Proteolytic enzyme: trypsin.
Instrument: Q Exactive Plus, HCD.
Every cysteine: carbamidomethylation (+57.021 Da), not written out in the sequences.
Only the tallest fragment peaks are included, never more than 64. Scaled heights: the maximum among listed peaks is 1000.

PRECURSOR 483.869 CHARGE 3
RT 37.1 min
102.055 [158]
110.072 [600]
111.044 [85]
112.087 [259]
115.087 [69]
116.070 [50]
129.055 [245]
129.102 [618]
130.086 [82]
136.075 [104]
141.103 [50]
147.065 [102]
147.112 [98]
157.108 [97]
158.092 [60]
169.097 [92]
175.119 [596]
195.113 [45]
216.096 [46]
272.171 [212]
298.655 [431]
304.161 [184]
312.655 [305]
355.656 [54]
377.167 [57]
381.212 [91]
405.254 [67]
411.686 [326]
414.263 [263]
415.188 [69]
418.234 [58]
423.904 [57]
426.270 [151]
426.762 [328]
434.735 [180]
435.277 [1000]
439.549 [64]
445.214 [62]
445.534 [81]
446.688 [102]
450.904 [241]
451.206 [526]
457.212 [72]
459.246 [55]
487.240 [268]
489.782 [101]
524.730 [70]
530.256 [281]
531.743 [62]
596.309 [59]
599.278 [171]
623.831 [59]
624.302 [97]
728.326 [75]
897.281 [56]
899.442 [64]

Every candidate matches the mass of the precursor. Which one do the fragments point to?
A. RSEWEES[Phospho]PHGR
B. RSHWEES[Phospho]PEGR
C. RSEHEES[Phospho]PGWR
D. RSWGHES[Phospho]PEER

D = RSWGHES[Phospho]PEER. Ion types: b and y; matched: 1 for A, 1 for B, 1 for C and 6 for D.

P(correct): 99%
Annotated peaks: y1 = 175.119 | y2 = 304.161 | y4 = 530.256 | b4 = 487.240 | b5 = 624.302 | b5²⁺ = 312.655 | y1-H2O = 157.108 | y1-NH3 = 158.092 | y5-H3PO4 = 599.278 | y6-H3PO4 = 728.326 | b7-H3PO4²⁺ = 411.686 | b9-H3PO4²⁺ = 524.730 | a4 = 459.246 | a5 = 596.309 | prec-H3PO4³⁺ = 451.206 | immonium E = 102.055 | immonium H = 110.072 | immonium R-NH3 = 112.087